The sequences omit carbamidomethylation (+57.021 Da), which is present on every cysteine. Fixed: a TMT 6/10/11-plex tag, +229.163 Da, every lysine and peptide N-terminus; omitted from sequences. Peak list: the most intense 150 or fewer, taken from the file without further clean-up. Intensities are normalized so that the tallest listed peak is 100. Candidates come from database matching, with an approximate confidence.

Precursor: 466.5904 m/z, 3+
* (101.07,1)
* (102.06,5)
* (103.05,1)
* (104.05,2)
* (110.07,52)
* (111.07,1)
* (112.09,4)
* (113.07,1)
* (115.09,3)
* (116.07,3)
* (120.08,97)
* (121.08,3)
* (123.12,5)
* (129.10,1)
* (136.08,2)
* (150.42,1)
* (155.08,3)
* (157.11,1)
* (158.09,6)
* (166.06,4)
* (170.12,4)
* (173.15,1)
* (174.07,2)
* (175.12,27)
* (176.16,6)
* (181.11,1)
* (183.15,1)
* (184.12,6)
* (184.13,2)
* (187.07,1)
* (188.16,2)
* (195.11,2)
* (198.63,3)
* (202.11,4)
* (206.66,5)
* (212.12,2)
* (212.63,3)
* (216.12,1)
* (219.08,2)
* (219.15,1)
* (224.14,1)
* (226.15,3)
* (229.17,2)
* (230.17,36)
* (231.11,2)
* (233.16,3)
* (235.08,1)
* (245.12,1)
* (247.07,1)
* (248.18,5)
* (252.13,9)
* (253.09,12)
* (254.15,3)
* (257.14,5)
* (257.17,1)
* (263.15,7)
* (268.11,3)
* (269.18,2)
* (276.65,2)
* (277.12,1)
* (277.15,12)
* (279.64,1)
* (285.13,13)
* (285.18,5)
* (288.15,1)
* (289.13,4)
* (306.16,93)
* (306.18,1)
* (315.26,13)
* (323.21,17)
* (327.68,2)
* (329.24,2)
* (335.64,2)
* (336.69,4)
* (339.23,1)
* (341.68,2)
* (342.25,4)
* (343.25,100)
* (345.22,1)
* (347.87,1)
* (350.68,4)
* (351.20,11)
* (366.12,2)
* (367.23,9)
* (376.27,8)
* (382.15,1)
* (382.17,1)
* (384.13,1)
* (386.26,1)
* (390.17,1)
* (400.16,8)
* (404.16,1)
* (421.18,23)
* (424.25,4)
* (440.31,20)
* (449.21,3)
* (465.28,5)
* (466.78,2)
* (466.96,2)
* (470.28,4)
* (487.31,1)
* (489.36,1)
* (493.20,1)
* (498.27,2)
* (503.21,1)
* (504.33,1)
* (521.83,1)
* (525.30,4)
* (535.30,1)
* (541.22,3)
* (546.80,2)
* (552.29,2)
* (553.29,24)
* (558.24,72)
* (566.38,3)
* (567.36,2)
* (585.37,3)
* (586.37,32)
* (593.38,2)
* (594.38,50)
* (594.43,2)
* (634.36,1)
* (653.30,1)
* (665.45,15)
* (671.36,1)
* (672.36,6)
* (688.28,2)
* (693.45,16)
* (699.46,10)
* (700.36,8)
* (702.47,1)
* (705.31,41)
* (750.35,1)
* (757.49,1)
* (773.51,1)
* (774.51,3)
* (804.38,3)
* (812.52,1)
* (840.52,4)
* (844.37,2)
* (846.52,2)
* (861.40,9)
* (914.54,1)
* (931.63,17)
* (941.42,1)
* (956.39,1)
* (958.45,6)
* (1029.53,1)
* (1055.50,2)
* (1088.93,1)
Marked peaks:
* 104.05 = imm M
* 110.07 = imm H
* 111.07 = imm H+i
* 112.09 = imm R-NH3
* 120.08 = imm F
* 121.08 = imm F+i
* 155.08 = int(PG)
* 157.11 = y1-H2O
* 158.09 = y1-NH3
* 175.12 = y1
* 195.11 = int(PP)
* 219.08 = int(DM-CO)
* 230.17 = whole tag
* 247.07 = int(DM)
* 252.13 = int(PPG)
* 253.09 = int(HD)
* 254.15 = int(PGV)
* 257.14 = int(FH-CO)
* 285.13 = int(FH)
* 288.15 = y2-H2O
* 289.13 = y2-NH3
* 306.16 = y2
* 315.26 = a1
* 343.25 = b1
* 351.20 = int(PPGV)
* 384.13 = int(HDM)
* 400.16 = int(FHD)
* 404.16 = y3-NH3
* 421.18 = y3
* 440.31 = b2
* 498.27 = int(PPGVF)
* 541.22 = y4-NH3
* 546.80 = b8²⁺
* 558.24 = y4
* 566.38 = a4
* 594.38 = b4
* 653.30 = int(PGVFHD)
* 665.45 = a5
* 688.28 = y5-NH3
* 693.45 = b5
* 705.31 = y5
* 804.38 = y6
* 812.52 = a6
* 840.52 = b6
* 844.37 = y7-NH3
* 861.40 = y7
* 941.42 = y8-NH3
* 958.45 = y8
* 1055.50 = y9
Sequence: LPPGVFHDMR (confidence 99%)
Elemental formula: C61[13C]4H101N16[15N]O15S | Monoisotopic mass: 1396.7488 Da | Error: +0.4 ppm | Backbone bonds with an ion: 9 of 9 | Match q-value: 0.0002 | Source protein: SCP domain-containing protein (NEMVEDRAFT_v1g207413, A7S661) | Measured neutral mass: 1396.749 Da

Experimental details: Organism of origin: Nematostella vectensis. The protease used was trypsin. Data were collected on Q Exactive.